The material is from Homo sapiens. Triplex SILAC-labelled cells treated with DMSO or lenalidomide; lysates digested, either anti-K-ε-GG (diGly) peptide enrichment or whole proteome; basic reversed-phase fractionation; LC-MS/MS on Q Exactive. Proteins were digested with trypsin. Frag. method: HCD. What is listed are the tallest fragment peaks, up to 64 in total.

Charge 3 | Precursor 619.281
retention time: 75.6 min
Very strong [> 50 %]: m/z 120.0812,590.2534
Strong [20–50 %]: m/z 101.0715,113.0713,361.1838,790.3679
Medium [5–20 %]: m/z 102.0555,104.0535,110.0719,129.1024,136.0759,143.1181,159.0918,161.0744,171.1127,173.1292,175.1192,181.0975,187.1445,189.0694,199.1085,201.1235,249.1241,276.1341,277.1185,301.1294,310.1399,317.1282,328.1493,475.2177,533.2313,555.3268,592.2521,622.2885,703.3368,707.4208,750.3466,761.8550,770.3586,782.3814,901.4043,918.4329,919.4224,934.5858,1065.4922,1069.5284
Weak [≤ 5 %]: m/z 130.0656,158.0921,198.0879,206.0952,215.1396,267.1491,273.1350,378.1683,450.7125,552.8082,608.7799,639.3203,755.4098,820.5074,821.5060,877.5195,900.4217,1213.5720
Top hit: GMQPTEFFQSLGGDGER (confident)
Calculated mass: 1854.8207 Da
Matched intensity: 78%
Bonds covered: 10 of 16
From protein: Proteasome subunit beta type-8 (PSMB8, P28062)
Species: Homo sapiens
Order taken from the database: G1-M2, P4-F7, G13-D14, G15-E16
What each peak is: immonium Q at 101.0715, immonium E at 102.0555, immonium M at 104.0535, immonium F at 120.0812, internal-LG-28 at 143.1181, y1-17 at 158.0921, a2 at 161.0744, internal-LG at 171.1127, internal-SL-28 at 173.1292, y1 at 175.1192, y3^2 at 181.0975, b2 at 189.0694, internal-PT at 199.1085, internal-SL at 201.1235, internal-EF-28 at 249.1241, internal-FQ at 276.1341, internal-EF at 277.1185, internal-PTE-18 at 310.1399, b3 at 317.1282, internal-PTE at 328.1493, y3 at 361.1838, internal-TEF at 378.1683, y9-18^2 at 450.7125, internal-PTEF at 475.2177, y5 at 533.2313, y6 at 590.2534, internal-PTEFF at 622.2885, y7 at 703.3368, internal-PTEFFQ at 750.3466, y14^2 at 770.3586, y8 at 790.3679, y9-18 at 900.4217, y9-17 at 901.4043, y9 at 918.4329, y10 at 1065.4922